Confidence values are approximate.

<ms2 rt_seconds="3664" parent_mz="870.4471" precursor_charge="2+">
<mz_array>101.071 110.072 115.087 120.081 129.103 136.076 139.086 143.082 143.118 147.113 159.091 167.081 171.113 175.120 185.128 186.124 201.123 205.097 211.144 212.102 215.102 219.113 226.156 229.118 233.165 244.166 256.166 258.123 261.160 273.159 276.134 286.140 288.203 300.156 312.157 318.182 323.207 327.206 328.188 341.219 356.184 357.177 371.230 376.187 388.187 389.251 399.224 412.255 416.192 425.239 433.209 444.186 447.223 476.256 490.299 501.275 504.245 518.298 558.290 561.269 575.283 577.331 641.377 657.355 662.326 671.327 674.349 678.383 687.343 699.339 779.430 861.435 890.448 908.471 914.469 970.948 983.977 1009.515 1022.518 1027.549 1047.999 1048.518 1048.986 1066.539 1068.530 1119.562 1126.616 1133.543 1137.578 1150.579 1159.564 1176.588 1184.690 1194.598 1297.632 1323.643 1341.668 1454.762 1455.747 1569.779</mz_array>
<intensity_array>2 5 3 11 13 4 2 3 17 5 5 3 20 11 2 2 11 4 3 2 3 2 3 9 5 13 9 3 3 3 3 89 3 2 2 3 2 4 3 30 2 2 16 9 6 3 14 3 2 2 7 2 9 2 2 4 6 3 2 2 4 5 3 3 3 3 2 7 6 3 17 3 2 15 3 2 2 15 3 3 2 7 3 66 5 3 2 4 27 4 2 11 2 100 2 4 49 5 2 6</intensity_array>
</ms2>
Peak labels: y12 (1194.60); b3 (286.14); y10 (1066.54); y13 (1341.67); y11 (1137.58); b2 (171.11); y7 (779.43); a2 (143.12); a4 (371.23); y9 (1009.52); y8 (908.47); b4 (399.22); immonium F (120.08); y12-H2O (1176.59); y1 (175.12); int(DL-CO) (201.12); int(DLF) (376.19); int(DL) (229.12); int(DLFG) (433.21); y6 (678.38); y15 (1569.78); y5 (577.33); y14 (1454.76); int(LF-CO) (233.17); int(FG) (205.10); int(LF) (261.16); int(VDL) (328.19); int(LFG) (318.18); int(FGA) (276.13); y3 (389.25); precursor-H2O++ (861.44); y11-H2O (1119.56); y13-H2O++ (662.33); y2 (288.20); int(VD) (215.10); y4 (490.30); b7 (674.35)
Sequences that fit:
#1 AVDLFGAGTETTSTTLR | 99%
Molecular formula: C74H122N20O28
Cleavages seen: 15 of 16
Protein match: Cytochrome P450 2C9 (CYP2C9, P11712)
Residues the ladder does not order: A1-V2

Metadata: Sample organism: Homo sapiens. Experimental condition: material: liver tissue; method: LC-MS/MS, Q Exactive HF. For these spectra the fragmentation method was HCD.